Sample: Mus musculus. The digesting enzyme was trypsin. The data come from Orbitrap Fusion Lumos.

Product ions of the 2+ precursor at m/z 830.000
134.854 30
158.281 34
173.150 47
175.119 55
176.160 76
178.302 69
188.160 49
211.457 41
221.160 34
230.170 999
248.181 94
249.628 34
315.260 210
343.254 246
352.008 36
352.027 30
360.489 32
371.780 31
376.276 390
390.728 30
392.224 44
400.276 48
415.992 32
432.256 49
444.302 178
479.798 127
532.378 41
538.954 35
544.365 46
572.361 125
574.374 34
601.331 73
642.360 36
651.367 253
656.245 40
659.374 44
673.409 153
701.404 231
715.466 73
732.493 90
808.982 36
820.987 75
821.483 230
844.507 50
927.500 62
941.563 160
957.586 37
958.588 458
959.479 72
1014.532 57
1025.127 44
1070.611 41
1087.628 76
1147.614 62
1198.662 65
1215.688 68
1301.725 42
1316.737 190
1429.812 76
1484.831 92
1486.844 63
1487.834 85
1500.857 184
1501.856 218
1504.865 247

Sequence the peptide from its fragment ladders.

The neutral mass of the precursor (m/z 830.000, 2+) is 1657.985 Da.

The y ladder begins at 19.018 (water plus a proton) and is read from the C-terminus:
y1 376.276: +357.258 = K(+229.16)
y2 532.378: +156.102 = R
y4 732.493: +200.115 = a gap that may be L/I + S, or T + V (this step gives no order)
y6 958.588: +226.095 = a gap that may be E + P (this step gives no order)
y7 1087.628: +129.040 = E
y8 1215.688: +128.060 = Q
y9 1316.737: +101.049 = T
Subtracting the last y ion from MH+: 342.26 = L/I with the terminal +229.16

The b series goes from the N-terminus, and its starting value is a proton (1.007):
b1 343.254: +342.247 = L/I with the terminal +229.16
b2 444.302: +101.048 = T
b3 572.361: +128.059 = Q
b4 701.404: +129.043 = E
b6 927.500: +226.096 = a gap that may be E + P (this step gives no order)
b7 1014.532: +87.032 = S
From the final b ion to the full peptide (MH+, water subtracted): 626.45 = an unresolved gap

Across the two ladders, b 1014.532 to the complement of y 532.378: 113.09 = L/I

The steps fix [+229.1629]-LTQE{226.096}SLRK[+229.1629], where a mass stands for residues that they leave open. Each L may be isoleucine.

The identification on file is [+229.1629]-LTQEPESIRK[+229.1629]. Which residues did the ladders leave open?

226.096 Da is PE, whose residues add up to 226.095.
Total: 1657.977 Da calculated, 1657.985 Da from the precursor.

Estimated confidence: 99%
Matched peaks:
230.170 → whole tag
315.260 → a1
343.254 → b1
376.276 → y1
444.302 → b2
479.798 → y6++
532.378 → y2
544.365 → a3
572.361 → b3
642.360 → b9++
673.409 → a4
701.404 → b4
715.466 → y4-NH3
732.493 → y4
820.987 → precursor-H2O++
821.483 → precursor-NH3++
844.507 → y5-NH3
927.500 → b6
941.563 → y6-NH3
958.588 → y6
1014.532 → b7
1070.611 → y7-NH3
1087.628 → y7
1198.662 → y8-NH3
1215.688 → y8
1316.737 → y9